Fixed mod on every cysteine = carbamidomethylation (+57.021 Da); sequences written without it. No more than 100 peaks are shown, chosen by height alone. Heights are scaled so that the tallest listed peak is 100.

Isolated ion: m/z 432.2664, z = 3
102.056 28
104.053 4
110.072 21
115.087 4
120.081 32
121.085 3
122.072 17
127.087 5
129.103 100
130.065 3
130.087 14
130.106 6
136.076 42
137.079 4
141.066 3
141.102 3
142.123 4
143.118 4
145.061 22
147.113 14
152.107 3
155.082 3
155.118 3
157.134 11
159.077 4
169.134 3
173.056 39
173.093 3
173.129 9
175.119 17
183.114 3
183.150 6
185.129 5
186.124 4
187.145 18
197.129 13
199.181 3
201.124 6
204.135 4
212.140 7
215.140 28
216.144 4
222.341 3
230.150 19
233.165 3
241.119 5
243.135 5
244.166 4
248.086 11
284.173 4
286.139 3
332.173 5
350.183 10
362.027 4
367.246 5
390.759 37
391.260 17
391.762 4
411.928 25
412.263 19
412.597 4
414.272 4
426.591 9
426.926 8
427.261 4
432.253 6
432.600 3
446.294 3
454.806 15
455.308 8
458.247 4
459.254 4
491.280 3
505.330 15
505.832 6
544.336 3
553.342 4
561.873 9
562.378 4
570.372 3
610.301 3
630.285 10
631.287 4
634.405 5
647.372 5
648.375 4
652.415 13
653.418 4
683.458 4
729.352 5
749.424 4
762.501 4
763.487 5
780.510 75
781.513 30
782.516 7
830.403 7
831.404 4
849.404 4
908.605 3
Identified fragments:
147.113: y1
204.135: y2
414.272: y4
570.372: y5
683.458: y6
780.510: y7
390.759: y7++
908.605: y8
454.806: y8++
505.330: y9++
561.873: y10++
173.056: b1
286.139: b2
129.103: y1-H2O
130.087: y1-NH3
186.124: y2-H2O
553.342: y5-NH3
763.487: y7-NH3
446.294: y8-NH3++
145.061: a1
426.591: parent-NH3+++
367.246: internal PLR
634.405: internal PLRPLG
102.056: imm(E)
130.106: y1-H2O isotope
391.260: y7++ isotope
391.762: y7++ 2nd isotope
426.926: parent-NH3+++ isotope
427.261: parent-NH3+++ 2nd isotope
455.308: y8++ isotope
505.832: y9++ isotope
562.378: y10++ isotope
781.513: y7 isotope
782.516: y7 2nd isotope
Suggested sequence: [+43.0058]-EITKPLRPLGK
Match confidence: very strong
Modifications: carbamylation on the N-terminus
Formula: C58H103N17O16
Monoisotopic mass: 1293.7769 Da
Matched intensity: 51%
Taxon: Homo sapiens
Observed mass: 1293.777 Da
Residues whose order the peaks leave open: P8-L9

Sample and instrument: The material is from Homo sapiens. The sample: material: bladder tissue; method: LC-MS/MS, Q Exactive HF. Proteolytic enzyme: trypsin. Fragmentation technique: HCD.